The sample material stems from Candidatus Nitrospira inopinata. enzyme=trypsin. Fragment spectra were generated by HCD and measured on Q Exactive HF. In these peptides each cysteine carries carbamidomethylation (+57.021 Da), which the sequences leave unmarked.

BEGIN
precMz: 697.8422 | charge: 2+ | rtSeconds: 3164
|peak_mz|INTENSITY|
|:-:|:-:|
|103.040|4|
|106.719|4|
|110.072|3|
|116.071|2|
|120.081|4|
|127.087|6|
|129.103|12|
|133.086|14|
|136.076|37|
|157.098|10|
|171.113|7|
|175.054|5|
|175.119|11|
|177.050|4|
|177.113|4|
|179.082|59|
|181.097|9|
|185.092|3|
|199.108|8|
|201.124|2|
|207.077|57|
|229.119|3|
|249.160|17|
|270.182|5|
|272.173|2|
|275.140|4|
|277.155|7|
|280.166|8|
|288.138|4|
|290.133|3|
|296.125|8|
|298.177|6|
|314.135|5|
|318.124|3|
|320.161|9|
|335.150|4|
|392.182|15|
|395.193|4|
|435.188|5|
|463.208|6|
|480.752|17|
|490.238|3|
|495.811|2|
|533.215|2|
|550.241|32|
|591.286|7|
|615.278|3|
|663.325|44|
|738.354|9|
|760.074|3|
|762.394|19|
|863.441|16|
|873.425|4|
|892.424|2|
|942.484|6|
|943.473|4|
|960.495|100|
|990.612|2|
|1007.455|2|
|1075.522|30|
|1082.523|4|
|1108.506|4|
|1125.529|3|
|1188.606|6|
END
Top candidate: (+43.01)-YIDPTVLSQCR, good, 90%
PTMs: carbamylation on the N-terminus
Molecular formula: C59H95N17O20S
Theoretical neutral mass: 1393.6660 Da
Explained intensity: 74%
Cleavages seen: 10 of 10
Source protein: Putative ABC-type transport system, ATPase and permease component (NITINOP_0489, A0A0S4KQ57)
Taxon: Candidatus Nitrospira
Measured neutral mass: 1393.670 Da
Residues whose order the peaks leave open: none
What each peak is: 136.08 (imm(Y)), 171.11 (int. PT-CO), 175.12 (y1), 179.08 (a1), 181.10 (int. PT-H2O), 199.11 (int. PT), 201.12 (int. TV), 207.08 (b1), 229.12 (int. ID), 280.17 (int. PTV-H2O), 296.13 (int. DPT-H2O), 298.18 (int. PTV), 314.14 (int. DPT), 318.12 (y2-NH3), 320.16 (b2), 335.15 (y2), 435.19 (b3), 463.21 (y3), 480.75 (y8++), 533.22 (y4-NH3), 550.24 (y4), 615.28 (b5-H2O), 663.33 (y5), 762.39 (y6), 863.44 (y7), 942.48 (y8-H2O), 943.47 (y8-NH3), 960.50 (y8), 1075.52 (y9), 1188.61 (y10)